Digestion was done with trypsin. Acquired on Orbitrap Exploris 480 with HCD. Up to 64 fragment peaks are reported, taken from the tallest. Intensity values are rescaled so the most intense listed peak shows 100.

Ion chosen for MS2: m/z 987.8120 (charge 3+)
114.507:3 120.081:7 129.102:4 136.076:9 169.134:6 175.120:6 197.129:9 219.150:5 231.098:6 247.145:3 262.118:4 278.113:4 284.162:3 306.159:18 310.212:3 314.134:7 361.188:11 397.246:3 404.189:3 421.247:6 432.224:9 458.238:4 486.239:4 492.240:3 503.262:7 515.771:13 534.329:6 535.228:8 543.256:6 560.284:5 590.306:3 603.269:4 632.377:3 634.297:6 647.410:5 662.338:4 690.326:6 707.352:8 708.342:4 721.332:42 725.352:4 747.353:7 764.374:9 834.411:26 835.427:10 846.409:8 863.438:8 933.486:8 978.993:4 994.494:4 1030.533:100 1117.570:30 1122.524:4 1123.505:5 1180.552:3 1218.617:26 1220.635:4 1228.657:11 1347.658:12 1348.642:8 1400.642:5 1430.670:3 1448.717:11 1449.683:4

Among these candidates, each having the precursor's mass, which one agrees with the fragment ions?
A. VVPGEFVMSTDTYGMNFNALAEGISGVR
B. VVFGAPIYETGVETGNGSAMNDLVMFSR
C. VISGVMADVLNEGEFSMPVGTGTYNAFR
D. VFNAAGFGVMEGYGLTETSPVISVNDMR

Option D. b and y ions with a match: 1 for A, 2 for B, 2 for C and 24 for D.

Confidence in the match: 99%
Ion assignments: y9 at 1030.533; y6 at 721.332; y10 at 1117.570; y7 at 834.411; y11 at 1218.617; y2 at 306.159; y9++ at 515.771; y12 at 1347.658; b3 at 361.188; y13 at 1448.717; int(PV) at 197.129; b8 at 764.374; imm. Y at 136.076; b4 at 432.224; y4 at 535.228; b9 at 863.438; y8 at 933.486; b7 at 707.352; b9-NH3 at 846.409; b8-NH3 at 747.353; b5 at 503.262; imm. F at 120.081; b7-NH3 at 690.326; int(PV-CO) at 169.134; y1 at 175.120; b6-NH3 at 543.256; int(TE) at 231.098; y5 at 634.297; b6 at 560.284; b14 at 1400.642; a2 at 219.150; int(FN) at 262.118; b10 at 994.494; y8-H2O++ at 458.238; int(GYG) at 278.113; b5-NH3 at 486.239; int(PVI) at 310.212; int(SPVI) at 397.246; b12 at 1180.552; b2 at 247.145; int(SPV) at 284.162